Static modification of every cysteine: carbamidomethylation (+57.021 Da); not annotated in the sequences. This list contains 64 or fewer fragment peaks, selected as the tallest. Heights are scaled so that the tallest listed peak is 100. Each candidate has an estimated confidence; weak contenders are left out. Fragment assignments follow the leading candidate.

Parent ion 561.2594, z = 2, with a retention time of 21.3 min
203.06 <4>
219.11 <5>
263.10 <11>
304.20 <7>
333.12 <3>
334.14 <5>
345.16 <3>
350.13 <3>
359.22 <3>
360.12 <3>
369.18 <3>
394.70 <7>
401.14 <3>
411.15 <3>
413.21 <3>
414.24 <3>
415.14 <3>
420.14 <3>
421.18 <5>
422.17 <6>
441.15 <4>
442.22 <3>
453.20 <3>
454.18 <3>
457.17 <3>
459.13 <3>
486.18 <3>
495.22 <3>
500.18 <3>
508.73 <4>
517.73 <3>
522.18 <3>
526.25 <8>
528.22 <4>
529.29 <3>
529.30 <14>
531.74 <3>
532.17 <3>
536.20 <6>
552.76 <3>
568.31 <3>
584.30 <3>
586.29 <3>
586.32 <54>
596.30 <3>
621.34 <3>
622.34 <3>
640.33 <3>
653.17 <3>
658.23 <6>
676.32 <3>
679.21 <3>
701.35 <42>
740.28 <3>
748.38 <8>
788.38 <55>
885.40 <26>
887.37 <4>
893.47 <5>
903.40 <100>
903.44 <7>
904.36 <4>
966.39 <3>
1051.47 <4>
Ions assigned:
b2 219.11
FD internal 263.10
b3 334.14
y8^2 394.70
y4-18 414.24
b4 421.18
y5 529.30
b5 536.20
precursor-17^2 552.76
y6-18 568.31
y6 586.32
y7 701.35
y8 788.38
y9-18 885.40
y9 903.40
Best match: AFDSN[Deamidated]GPEGVK
Conf.: near certain, 99%
Mass error: +0.5 ppm; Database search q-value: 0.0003; Source protein: DUF4167 domain-containing protein (CCNA_00920, A0A0H3C6N5); Residues: 31-41; Observed mass: 1120.504 Da; Residues whose order the peaks leave open: A1-F2, P7-K11

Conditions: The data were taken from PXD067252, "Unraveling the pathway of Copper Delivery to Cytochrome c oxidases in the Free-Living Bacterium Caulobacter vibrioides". This one is from Caulobacter vibrioides NA1000. Recorded for this sample: strain: NA1000; material: whole cells. Protein digestion was performed with trypsin. Spectrometer: timsTOF Pro.